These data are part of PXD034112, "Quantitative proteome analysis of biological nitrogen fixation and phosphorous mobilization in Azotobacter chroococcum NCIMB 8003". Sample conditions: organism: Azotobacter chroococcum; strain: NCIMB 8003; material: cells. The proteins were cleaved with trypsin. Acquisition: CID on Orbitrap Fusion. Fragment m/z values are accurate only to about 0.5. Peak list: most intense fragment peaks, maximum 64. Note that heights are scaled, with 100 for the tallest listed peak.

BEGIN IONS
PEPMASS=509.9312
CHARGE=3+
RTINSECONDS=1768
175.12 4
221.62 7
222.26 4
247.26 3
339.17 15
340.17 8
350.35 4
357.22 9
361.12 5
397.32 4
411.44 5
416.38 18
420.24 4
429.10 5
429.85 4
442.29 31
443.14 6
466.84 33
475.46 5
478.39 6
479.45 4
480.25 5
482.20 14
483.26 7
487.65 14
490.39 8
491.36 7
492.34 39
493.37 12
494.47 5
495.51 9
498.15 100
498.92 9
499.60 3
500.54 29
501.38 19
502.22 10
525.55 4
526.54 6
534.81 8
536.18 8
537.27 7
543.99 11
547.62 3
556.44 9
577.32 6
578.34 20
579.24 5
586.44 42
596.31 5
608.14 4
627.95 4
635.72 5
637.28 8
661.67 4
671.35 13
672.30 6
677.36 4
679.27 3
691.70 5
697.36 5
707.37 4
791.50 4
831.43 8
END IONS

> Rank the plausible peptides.
EKVPAATC(+57.02)DNPVAR (very strong, 99%)

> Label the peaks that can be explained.
  586.44 y11(2+)
  466.84 y8(2+)
  442.29 y4
  578.34 b6-H2O
  416.38 y7(2+)
  339.17 b3-H2O
  671.35 y6
  543.99 b10(2+)
  556.44 y5
  357.22 b3
  831.43 y7
  534.81 b10-H2O(2+)
  672.30 y6 M+1
  443.14 y4 M+1
  579.24 b6-H2O M+1
  596.31 b6
  697.36 b7
  175.12 y1
  677.36 b13(2+)

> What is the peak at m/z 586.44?
Peak at m/z 586.44, assigned y11(2+): the last 11 residues (PAATCDNPVAR), charge 2+.

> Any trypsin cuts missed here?
1, C-terminal to K2.

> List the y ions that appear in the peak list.
y1, y4, y5, y6, y7, y8 and y11.

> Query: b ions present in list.
b3, b6, b7, b10 and b13.